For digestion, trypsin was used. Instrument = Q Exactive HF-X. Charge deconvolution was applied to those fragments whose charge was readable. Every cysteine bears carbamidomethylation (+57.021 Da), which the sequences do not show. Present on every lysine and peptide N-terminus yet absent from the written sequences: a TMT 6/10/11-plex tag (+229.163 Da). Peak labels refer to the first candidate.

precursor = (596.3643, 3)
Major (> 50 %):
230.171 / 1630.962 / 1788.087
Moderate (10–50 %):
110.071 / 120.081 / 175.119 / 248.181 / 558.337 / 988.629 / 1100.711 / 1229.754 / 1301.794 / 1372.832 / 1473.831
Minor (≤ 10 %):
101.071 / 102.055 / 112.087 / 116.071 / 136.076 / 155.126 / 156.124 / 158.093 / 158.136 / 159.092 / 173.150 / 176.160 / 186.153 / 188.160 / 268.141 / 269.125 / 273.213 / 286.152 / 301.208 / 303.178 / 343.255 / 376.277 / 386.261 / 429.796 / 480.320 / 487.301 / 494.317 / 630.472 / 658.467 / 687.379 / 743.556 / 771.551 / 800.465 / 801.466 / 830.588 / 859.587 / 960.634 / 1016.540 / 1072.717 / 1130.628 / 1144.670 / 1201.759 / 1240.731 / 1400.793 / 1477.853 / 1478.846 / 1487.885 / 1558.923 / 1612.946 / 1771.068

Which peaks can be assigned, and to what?
175.12 = y1, 303.18 = y2, 487.30 = y4, 558.34 = y5, 687.38 = y6, 800.47 = y7, 1016.54 = y9, 301.21 = b1, 658.47 = b2, 771.55 = b3, 429.80 = b4++, 494.32 = b5++, 1100.71 = b6, 1229.75 = b7, 158.09 = y1-NH3, 286.15 = y2-NH3, 273.21 = a1, 630.47 = a2, 743.56 = a3, 1072.72 = a6, 1201.76 = a7, 101.07 = immonium Q, 102.06 = immonium E, 112.09 = immonium R-NH3, 230.17 = whole tag

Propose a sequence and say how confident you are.
AKLSELEAALQR (0.99)